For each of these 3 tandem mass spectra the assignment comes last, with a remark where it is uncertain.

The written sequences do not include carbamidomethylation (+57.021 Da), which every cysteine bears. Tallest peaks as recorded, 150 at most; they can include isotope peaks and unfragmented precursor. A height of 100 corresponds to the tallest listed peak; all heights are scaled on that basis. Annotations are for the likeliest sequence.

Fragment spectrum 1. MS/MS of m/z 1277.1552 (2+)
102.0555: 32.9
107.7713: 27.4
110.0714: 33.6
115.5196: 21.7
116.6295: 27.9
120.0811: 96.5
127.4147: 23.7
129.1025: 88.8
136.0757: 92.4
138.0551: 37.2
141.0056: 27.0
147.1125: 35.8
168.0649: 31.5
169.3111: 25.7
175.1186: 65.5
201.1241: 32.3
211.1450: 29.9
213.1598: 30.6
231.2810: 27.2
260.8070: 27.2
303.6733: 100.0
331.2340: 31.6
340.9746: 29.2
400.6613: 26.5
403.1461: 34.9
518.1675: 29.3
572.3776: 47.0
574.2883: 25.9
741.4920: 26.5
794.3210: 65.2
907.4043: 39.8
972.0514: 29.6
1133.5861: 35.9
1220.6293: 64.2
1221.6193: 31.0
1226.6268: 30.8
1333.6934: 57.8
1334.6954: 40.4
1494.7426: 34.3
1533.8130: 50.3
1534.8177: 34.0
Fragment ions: -
Top candidate: none found
Observed mass: 2552.296 Da

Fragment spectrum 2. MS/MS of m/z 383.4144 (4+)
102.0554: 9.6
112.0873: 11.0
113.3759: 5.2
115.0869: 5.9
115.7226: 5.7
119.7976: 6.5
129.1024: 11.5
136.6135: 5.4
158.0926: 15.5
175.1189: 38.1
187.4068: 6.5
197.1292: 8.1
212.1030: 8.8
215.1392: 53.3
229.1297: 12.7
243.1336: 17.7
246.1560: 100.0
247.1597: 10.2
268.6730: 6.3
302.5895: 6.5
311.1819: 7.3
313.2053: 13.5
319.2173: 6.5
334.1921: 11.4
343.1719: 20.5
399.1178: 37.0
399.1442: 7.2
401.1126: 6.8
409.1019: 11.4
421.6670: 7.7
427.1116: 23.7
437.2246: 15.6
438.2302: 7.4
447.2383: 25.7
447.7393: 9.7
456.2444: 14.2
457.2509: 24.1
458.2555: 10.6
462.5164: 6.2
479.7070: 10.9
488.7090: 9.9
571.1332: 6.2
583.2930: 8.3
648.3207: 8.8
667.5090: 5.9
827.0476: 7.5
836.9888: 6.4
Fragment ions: -
Top candidate: unidentified
Observed mass: 1529.628 Da

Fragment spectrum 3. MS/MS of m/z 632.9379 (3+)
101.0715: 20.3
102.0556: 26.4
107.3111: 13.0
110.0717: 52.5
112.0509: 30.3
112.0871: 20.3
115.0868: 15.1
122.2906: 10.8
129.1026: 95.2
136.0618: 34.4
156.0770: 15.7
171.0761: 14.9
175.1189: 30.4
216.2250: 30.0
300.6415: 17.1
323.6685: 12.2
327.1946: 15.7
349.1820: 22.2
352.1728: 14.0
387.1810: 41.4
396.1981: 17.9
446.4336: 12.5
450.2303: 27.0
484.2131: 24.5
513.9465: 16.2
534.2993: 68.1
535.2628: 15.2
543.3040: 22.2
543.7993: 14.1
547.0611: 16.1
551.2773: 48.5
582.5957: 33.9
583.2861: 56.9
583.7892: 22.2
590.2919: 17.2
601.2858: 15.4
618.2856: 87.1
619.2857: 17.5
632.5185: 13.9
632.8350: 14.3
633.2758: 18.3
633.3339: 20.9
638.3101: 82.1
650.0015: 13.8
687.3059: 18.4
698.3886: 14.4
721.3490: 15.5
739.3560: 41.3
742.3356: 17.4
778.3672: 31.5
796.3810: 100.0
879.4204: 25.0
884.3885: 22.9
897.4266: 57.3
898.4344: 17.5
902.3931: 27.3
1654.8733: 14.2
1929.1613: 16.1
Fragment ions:
y1: 175.1189
y3: 349.1820
y4: 450.2303
y5: 551.2773
y6: 638.3101
y7: 739.3560
y8: 796.3810
y9: 897.4266
b6: 618.2856
y7-H2O: 721.3490
y8-H2O: 778.3672
y9-H2O: 879.4204
b6-H2O^2: 300.6415
b7-H3PO4: 687.3059
b9-H3PO4: 902.3931
a6: 590.2919
immonium Q: 101.0715
immonium E: 102.0556
immonium R-NH3: 112.0871
b6 13C: 619.2857
y9 13C: 898.4344
Top candidate: SRTGSES(+79.97)SQTGTSTTSSR
ID confidence: about even
Could also be: S(+79.97)RTGSESSQTGTSTTSSR - less likely; SRTGSESS(+79.97)QTGTSTTSSR - less likely; SRTGS(+79.97)ESSQTGTSTTSSR - less likely
Observed mass: 1895.792 Da

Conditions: Sample organism: Homo sapiens. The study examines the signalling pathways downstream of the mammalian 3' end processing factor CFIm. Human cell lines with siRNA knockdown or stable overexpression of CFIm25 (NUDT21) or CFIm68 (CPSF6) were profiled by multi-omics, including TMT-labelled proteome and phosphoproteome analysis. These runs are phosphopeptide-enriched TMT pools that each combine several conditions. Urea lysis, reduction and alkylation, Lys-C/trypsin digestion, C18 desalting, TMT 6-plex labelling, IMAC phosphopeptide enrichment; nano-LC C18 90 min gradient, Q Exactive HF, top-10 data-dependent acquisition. Which instrument? Q Exactive HF.